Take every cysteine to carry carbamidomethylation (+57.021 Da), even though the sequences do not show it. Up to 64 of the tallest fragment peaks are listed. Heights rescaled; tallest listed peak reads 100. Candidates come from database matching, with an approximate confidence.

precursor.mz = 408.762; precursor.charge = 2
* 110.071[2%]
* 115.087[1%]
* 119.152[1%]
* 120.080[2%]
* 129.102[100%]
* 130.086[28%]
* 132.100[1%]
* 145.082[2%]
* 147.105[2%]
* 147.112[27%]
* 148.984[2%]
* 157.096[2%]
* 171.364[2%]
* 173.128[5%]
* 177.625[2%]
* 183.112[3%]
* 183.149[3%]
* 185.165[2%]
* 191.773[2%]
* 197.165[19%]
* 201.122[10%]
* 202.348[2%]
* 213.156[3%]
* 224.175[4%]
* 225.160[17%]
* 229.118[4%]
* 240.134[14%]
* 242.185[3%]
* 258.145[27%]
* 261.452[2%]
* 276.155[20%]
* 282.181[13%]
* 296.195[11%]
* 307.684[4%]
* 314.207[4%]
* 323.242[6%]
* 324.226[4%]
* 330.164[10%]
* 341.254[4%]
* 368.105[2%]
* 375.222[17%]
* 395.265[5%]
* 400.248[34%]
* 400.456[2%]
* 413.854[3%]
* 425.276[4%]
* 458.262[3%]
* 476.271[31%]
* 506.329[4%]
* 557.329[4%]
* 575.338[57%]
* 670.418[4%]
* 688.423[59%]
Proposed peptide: KLVTVEK (80%); alternatively KIVTVEK (15%)
These differ only by I and L, which have the same mass.
Precursor neutral mass: 815.509 Da
Annotation, taking the likeliest candidate: 129.102 -> y1-18 | 130.086 -> y1-17 | 147.112 -> y1 | 173.128 -> internal VT-28 | 183.112 -> internal VT-18 | 201.122 -> internal VT | 224.175 -> b2-18 | 225.160 -> b2-17 | 229.118 -> internal VE | 242.185 -> b2 | 258.145 -> y2-18 | 276.155 -> y2 | 296.195 -> internal LVT-18 | 314.207 -> internal LVT | 323.242 -> b3-18 | 324.226 -> b3-17 | 330.164 -> internal TVE | 341.254 -> b3 | 375.222 -> y3 | 400.248 -> precursor-17^2 | 425.276 -> b4-17 | 458.262 -> y4-18 | 476.271 -> y4 | 557.329 -> y5-18 | 575.338 -> y5 | 670.418 -> b6 | 688.423 -> y6

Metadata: Sample origin: Homo sapiens. Protein cleavage by trypsin. Ion dissociation was performed by HCD.